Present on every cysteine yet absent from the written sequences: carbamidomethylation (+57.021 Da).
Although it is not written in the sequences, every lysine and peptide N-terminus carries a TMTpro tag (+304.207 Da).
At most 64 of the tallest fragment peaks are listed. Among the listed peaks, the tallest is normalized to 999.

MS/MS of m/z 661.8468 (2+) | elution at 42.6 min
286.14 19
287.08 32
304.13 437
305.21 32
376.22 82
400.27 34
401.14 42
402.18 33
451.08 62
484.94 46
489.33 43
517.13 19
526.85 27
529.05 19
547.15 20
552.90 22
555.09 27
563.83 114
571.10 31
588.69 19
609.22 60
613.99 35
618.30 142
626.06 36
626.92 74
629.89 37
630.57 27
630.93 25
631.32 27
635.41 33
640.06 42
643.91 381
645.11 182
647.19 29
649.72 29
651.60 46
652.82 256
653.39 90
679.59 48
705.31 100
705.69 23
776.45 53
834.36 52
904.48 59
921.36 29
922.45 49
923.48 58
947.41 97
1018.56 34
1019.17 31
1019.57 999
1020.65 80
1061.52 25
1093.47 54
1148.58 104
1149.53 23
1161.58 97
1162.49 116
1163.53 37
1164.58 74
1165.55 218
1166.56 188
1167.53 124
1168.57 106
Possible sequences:
  ALSEAQDER (confidence 0.99)
Mods: only the fixed ones
Molecular formula: C48[13C]7H92N14[15N]2O21
Error: -0.6 ppm
Matched intensity: 47%
Bond coverage: 7 of 8
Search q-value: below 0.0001
Protein: Universal stress protein family (KY5_0123c, A0A291Q0F1)
Neutral mass: 1321.679 Da
Residues whose order the peaks leave open: S3-E4
Fragment annotation:
y2-H2O 286.14
y2-NH3 287.08
y2 304.13
b1 376.22
y3-H2O 401.14
b2 489.33
y4 547.15
y5 618.30
prec-H2O++ 652.82
b4 705.31
b5 776.45
y7 834.36
b6 904.48
y8 947.41
b7 1019.57
b7 13C 1020.65
b8 1148.58
b8 13C 1149.53

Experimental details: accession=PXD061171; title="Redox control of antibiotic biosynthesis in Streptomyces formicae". Sample species: Streptomyces formicae. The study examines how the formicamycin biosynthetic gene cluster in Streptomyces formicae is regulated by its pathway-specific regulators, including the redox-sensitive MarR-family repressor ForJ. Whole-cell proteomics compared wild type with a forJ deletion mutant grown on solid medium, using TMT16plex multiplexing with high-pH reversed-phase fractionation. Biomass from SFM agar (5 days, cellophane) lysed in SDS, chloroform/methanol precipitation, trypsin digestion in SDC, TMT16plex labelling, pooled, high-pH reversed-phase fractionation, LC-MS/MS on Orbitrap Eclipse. The sample: material: whole-cell biomass; medium: SFM agar; time: 5 days growth. Enzymatic digestion was performed using trypsin. Measured on Orbitrap Eclipse (CID). Fragments were measured at unit resolution, so match them within 0.5 m/z.